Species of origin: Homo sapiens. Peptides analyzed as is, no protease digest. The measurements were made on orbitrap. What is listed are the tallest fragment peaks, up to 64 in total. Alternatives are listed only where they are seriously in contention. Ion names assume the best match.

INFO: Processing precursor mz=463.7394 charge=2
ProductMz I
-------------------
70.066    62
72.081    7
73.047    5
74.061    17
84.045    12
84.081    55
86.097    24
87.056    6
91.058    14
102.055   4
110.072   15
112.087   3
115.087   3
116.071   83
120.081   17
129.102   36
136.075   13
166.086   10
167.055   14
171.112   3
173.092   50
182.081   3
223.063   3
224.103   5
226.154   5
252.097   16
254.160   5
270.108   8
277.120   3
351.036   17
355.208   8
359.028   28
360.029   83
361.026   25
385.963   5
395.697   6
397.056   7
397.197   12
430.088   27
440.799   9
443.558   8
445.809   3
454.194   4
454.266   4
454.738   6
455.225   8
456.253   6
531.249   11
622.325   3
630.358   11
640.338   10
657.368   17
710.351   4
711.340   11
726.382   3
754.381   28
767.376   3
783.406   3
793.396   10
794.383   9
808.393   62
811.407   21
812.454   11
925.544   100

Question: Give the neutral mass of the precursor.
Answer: 925.464 Da, the result of (m/z minus 1.00728) times 2.

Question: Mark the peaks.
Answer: {"116.071": "y1", "173.092": "y2", "355.208": "b3", "456.253": "b4", "640.338": "b6", "754.381": "b7", "811.407": "b8", "270.108": "y3-NH3", "454.194": "y5-NH3", "710.351": "y7-H2O", "711.340": "y7-NH3", "808.393": "y8-NH3", "622.325": "b6-H2O", "793.396": "b8-H2O", "794.383": "b8-NH3", "397.197": "b8-H2O²⁺", "74.061": "a1", "171.112": "a2", "726.382": "a7", "783.406": "a8", "454.738": "p-H2O²⁺", "455.225": "p-NH3²⁺", "70.066": "Imm-P", "87.056": "Imm-N", "112.087": "Imm-R-NH3"}

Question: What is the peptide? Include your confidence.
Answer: TPRTPSNGP
Reliability: 99%

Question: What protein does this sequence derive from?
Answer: DDB1- and CUL4-associated factor 5 (DCAF5, Q96JK2), residues 737 to 745.

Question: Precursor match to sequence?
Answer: Error in ppm: +2.7 (calculated m/z 463.7381).

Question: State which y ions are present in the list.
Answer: y1 and y2.